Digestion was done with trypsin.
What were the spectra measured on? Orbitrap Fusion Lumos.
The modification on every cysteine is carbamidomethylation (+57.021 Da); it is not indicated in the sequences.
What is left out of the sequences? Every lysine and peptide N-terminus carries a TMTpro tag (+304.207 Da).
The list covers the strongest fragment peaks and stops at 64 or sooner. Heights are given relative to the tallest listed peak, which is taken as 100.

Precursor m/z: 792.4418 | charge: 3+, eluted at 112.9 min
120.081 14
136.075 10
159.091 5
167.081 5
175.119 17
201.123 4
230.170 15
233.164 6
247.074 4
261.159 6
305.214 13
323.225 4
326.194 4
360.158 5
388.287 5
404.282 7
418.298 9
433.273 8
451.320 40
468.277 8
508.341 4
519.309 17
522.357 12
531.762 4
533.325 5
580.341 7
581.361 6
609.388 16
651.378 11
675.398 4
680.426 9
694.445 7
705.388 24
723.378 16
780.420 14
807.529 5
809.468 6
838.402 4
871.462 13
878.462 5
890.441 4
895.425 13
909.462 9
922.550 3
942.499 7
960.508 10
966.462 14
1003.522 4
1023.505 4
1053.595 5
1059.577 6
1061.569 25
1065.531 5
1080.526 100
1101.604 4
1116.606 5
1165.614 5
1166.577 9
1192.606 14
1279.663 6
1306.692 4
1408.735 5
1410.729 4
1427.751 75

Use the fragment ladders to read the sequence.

The precursor appears at m/z 792.4418 with charge 3+; its neutral mass is 2374.304 Da.

Start at 19.018 (water plus a proton) and follow the y series from the C-terminus:
y1 451.320: +432.302 = K(+304.21)
y2 522.357: +71.037 = A
y3 609.388: +87.031 = S
y4 680.426: +71.038 = A
y5 809.468: +129.042 = E
y6 922.550: +113.082 = L/I
Delta mass, final y ion to intact peptide (MH+): 1452.76 = a gap that this step does not resolve

Beginning at a proton (1.007), read the b ions from the N-terminus:
b1 433.273: +432.266 = Q with the terminal +304.21
b2 580.341: +147.068 = F
b3 651.378: +71.037 = A
b4 780.420: +129.042 = E
b5 909.462: +129.042 = E
b6 1023.505: +114.043 = N
b7 1080.526: +57.021 = G
b9 1306.692: +226.166 = maybe L/I + L/I

From b 1306.692, y 922.550 and the neutral mass: 147.08 = F

Sequence with mass gaps: QFAEENG{226.166}FLEASAK. L = Leu or Ile.

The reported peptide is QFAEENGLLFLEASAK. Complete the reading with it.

LL accounts for the 226.166 gap (calc. 226.168).
Total: 2374.303 Da calculated, 2374.304 Da from the precursor.

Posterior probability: 0.99
Assignments: immonium F 120.08, tag ion 305.21, b1 433.27, y1 451.32, y2 522.36, b2 580.34, y3 609.39, b3 651.38, y4 680.43, b4 780.42, y5 809.47, b5 909.46, y6 922.55, b6 1023.51, b7 1080.53, b9 1306.69
Probably mixed in: YLLLMDLQDR [z=2] - y1 175.12, b2 581.36, b3 694.45, b4 807.53, y7 890.44, y8 1003.52, b6 1053.60, y9 1116.61